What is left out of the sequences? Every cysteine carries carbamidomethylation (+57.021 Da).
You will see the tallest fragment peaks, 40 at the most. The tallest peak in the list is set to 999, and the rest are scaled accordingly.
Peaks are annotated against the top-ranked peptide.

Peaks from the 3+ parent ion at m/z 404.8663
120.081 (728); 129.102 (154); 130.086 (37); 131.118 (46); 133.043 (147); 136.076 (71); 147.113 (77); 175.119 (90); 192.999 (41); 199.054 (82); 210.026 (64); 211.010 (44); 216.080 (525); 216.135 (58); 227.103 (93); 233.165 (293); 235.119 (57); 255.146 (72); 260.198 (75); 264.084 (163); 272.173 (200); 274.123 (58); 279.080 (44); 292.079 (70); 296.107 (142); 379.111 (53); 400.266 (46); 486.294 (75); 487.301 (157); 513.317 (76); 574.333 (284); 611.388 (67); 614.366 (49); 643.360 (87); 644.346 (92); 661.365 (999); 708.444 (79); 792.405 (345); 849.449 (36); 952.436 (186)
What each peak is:
- y6, 661.37
- immonium F, 120.08
- y7, 792.41
- a2, 233.17
- y5, 574.33
- y2, 272.17
- y8, 952.44
- int(CM-CO), 264.08
- y4, 487.30
- immonium C(cam), 133.04
- y1, 175.12
- y6-H2O, 643.36
- y2-NH3, 255.15
- int(CM), 292.08
- int(IC), 274.12
- int(SK), 216.14
- int(CMS), 379.11
- y3, 400.27
Rank 1: FICMSSSKPR [99%]
Modifications: only the fixed ones
Elemental formula: C51H85N15O15S2
Bond coverage: 8 of 9
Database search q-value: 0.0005
Taxon: Mus musculus
Order not shown by the fragments: F1-I2

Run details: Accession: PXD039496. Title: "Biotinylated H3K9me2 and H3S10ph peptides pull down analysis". The sample is from Mus musculus. The enzyme used for digestion was trypsin. The peptides were measured on Orbitrap Fusion Lumos. Fragment peaks have been charge-reduced to 1+ wherever their charge could be determined.